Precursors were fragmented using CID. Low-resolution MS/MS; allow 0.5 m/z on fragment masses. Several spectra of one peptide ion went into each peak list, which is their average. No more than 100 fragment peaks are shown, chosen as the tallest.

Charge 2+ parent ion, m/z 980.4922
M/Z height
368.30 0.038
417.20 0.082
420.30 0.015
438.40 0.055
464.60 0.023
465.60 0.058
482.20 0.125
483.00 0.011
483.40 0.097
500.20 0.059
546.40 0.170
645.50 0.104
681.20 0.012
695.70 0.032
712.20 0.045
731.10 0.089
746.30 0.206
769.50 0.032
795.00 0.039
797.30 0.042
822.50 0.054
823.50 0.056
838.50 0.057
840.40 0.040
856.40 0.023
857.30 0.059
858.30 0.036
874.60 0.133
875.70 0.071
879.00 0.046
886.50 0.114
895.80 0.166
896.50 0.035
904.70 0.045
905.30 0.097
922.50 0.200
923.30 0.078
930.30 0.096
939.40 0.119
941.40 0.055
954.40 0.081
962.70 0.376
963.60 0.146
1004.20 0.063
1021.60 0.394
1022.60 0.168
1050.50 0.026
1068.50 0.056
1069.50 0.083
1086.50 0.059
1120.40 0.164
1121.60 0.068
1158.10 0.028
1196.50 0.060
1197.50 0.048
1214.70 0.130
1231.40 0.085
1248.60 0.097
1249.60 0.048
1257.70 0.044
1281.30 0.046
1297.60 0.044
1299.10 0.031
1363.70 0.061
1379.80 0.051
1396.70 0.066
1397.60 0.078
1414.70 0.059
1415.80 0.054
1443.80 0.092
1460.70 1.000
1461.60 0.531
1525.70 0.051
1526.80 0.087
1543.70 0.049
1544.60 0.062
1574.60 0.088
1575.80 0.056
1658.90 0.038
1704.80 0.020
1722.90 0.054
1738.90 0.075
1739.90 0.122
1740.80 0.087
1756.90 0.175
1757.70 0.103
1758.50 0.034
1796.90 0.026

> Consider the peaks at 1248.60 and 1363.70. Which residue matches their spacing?
Measured gap 115.10 versus residue mass 115.03: a match to aspartate (D).

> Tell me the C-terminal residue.
Lysine, written K.

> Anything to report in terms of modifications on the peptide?
No modifications to list.

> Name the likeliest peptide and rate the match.
GLNTNPDQVFQTVENVGK, probability 99%

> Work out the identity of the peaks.
b(4)-H2O (368.30); y(4) (417.20); b(5)-H2O (482.20); b(5) (500.20); y(5) (546.40); y(6) (645.50); b(7) (712.20); y(13)(2+) (731.10); y(7) (746.30); b(8)-H2O (822.50); b(8)-NH3 (823.50); y(15)(2+) (838.50); b(8) (840.40); y(8)-H2O (856.40); y(8) (874.60); y(8) 13C (875.70); y(16)-H2O(2+) (886.50); y(16)(2+) (895.80); b(9)-NH3 (922.50); b(9) (939.40); y(9) (1021.60); y(9) 13C (1022.60); b(10)-H2O (1068.50); b(10)-NH3 (1069.50); b(10) (1086.50); y(10) (1120.40); y(10) 13C (1121.60); b(11)-H2O (1196.50); b(11) (1214.70); y(11) (1248.60); y(11) 13C (1249.60); b(12)-H2O (1297.60); y(12) (1363.70); b(13)-H2O (1396.70); b(13)-NH3 (1397.60); b(13) (1414.70); b(13) 13C (1415.80); y(13)-NH3 (1443.80); y(13) (1460.70); y(13) 13C (1461.60); b(14)-H2O (1525.70); b(14)-NH3 (1526.80); b(14) (1543.70); y(14) (1574.60); y(15)-NH3 (1658.90); b(16)-H2O (1738.90); b(16)-NH3 (1739.90); b(16)-NH3 13C (1740.80); b(16) (1756.90); b(17)-NH3 (1796.90)

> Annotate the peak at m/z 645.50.
It is y(6) at m/z 645.50: the last 6 residues (VENVGK), charge 1+.

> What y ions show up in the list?
y4, y5, y6, y7, y8, y9, y10, y11, y12, y13, y14, y15 and y16.